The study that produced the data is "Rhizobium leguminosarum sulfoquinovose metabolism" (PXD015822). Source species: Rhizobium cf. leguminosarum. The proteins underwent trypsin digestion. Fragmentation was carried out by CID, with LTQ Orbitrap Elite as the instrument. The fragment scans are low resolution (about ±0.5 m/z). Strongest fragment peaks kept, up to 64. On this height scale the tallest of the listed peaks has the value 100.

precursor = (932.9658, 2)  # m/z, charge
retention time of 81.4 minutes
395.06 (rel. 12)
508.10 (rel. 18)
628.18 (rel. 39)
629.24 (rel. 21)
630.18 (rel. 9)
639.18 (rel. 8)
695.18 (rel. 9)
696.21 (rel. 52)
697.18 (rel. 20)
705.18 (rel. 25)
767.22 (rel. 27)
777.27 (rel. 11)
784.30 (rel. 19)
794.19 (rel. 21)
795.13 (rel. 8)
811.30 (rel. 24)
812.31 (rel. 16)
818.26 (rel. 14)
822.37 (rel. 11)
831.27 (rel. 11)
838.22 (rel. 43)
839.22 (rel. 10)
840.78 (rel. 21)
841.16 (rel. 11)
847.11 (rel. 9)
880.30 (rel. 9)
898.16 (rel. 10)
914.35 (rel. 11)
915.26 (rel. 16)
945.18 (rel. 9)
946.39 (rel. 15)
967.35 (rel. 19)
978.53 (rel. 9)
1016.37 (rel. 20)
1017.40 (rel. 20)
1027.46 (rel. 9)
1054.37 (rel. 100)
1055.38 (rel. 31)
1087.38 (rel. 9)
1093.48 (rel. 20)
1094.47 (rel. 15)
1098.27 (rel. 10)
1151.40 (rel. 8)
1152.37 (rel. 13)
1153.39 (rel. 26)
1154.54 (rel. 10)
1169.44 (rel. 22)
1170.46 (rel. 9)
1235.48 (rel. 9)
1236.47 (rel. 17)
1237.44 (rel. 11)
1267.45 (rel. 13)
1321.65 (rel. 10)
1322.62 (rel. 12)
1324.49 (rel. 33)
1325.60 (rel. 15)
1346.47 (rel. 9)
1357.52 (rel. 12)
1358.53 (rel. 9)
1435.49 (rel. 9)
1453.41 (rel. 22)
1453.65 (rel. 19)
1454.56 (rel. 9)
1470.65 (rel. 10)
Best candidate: ALLNEGNVSEAAGMLGYR
Match probability: 99%
Formula: C79H129N23O27S
Monoisotopic mass: 1863.9149 Da
Bonds covered: 14 of 17
Source protein: Riboflavin biosynthesis protein (HLI17_30325, A0A7Y2W8M3)
Position in protein: 174-191
Observed mass: 1863.917 Da
Matched peaks:
* 508.10 = y4
* 639.18 = y5
* 696.21 = y6
* 767.22 = y7
* 838.22 = y8
* 967.35 = y9
* 1054.37 = y10
* 1153.39 = y11
* 1267.45 = y12
* 1324.49 = y13
* 1453.41 = y14
* 784.30 = y15^2+
* 840.78 = y16^2+
* 811.30 = b8
* 1027.46 = b10
* 1098.27 = b11
* 1169.44 = b12
* 1357.52 = b14
* 1470.65 = b15
* 1435.49 = y14-H2O
* 695.18 = b7-NH3
* 794.19 = b8-NH3
* 880.30 = b9-H2O
* 1151.40 = b12-H2O
* 1152.37 = b12-NH3
* 395.06 = y3 or b4-NH3
* 697.18 = y6 isotope
* 795.13 = b8-NH3 isotope
* 812.31 = b8 isotope
* 839.22 = y8 isotope
* 1055.38 = y10 isotope
* 1154.54 = y11 isotope
* 1170.46 = b12 isotope
* 1325.60 = y13 isotope
* 1358.53 = b14 isotope